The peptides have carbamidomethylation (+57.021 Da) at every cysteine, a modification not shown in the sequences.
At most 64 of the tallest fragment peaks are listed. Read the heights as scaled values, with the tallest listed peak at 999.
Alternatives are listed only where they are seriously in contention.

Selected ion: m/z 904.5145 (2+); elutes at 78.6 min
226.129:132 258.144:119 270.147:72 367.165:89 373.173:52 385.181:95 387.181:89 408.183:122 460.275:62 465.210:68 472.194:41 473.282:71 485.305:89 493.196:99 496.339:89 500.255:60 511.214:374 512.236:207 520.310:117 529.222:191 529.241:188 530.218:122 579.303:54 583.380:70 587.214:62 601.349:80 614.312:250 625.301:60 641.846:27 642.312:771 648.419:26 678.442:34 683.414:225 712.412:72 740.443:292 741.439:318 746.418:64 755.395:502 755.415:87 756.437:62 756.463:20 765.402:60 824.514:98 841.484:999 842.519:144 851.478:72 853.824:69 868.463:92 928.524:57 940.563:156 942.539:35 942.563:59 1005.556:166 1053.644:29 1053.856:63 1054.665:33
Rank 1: [Formyl]-QLDSGLLLVTGPLAINR (90%)
Molecular formula: C80H138N22O25
Precursor mass error: -3.3 ppm
Share of listed intensity explained: 56%
Precursor neutral mass: 1807.014 Da
Residues the ladder does not order: Q1-L2, D3-S4, P12-L13, A14-R17
Matched peaks: 841.484 = y8 | 642.312 = b6 | 755.395 = b7 | 511.214 = b5-H2O | 740.443 = y7 | 614.312 = a6 | 683.414 = y6 | 529.222 = b5 | 940.563 = y9 | 258.144 = int. SGL | 868.463 = b8 | 367.165 = b3-H2O | 270.147 = b2 | 473.282 = y4 | 373.173 = int. LDSG | 472.194 = b4 | 1053.644 = y10

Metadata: Recorded for this sample: extract: PBS wash with protease inhibitors. Proteins were cut into peptides with trypsin. The peptides were measured on timsTOF Pro.